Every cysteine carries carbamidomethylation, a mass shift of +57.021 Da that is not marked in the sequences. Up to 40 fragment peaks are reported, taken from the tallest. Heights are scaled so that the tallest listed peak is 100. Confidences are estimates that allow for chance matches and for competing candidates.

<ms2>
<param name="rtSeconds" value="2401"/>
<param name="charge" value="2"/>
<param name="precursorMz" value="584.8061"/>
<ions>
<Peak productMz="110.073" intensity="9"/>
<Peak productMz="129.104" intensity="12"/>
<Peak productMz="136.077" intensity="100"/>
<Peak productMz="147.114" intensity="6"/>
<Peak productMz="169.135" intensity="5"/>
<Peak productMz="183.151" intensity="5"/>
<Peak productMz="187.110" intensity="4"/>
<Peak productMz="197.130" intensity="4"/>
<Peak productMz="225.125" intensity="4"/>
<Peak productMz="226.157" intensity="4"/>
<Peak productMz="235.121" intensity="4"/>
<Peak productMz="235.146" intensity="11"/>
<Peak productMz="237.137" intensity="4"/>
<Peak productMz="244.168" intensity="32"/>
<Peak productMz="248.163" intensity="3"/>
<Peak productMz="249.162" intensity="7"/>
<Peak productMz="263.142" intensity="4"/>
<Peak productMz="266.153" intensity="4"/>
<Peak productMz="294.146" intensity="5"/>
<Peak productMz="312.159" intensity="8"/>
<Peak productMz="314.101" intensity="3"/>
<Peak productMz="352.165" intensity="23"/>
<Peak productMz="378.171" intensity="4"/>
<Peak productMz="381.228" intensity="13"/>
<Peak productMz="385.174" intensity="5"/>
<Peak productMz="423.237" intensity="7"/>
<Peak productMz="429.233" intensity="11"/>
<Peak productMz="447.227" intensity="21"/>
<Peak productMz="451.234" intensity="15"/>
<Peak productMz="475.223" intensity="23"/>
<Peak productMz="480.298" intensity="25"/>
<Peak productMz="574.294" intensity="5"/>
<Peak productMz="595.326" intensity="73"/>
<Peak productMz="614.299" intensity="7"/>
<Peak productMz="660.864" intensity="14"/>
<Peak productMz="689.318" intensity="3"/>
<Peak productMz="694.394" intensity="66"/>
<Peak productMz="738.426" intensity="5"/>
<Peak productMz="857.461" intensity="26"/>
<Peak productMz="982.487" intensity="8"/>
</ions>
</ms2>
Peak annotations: 147.114 y1, 244.168 y2, 381.228 y3, 480.298 y4, 595.326 y5, 694.394 y6, 857.461 y7, 429.233 y7++, 312.159 b3, 475.223 b4, 574.294 b5, 689.318 b6, 129.104 y1-H2O, 226.157 y2-H2O, 294.146 b3-H2O, 447.227 a4, 235.121 internal-HP, 235.146 internal-YV-CO, 237.137 internal-VH, 263.142 internal-YV, 352.165 internal-DVH, 378.171 internal-YVD, 451.234 internal-VDVH, 110.073 H immonium, 136.077 Y immonium
Suggested sequence: [-17.0265]-QSLYVDVHPK
How sure: secure, 99%
Modified residues: cyclisation to pyroglutamate on the N-terminus | Chemical formula: C54H81N13O16 | Theoretical neutral mass: 1167.5924 Da | Precursor mass error: +4.5 ppm | Explained intensity: 86% | Species: Homo sapiens | Observed mass: 1167.598 Da

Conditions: The sample material stems from Homo sapiens. MS2 fragmentation method: HCD.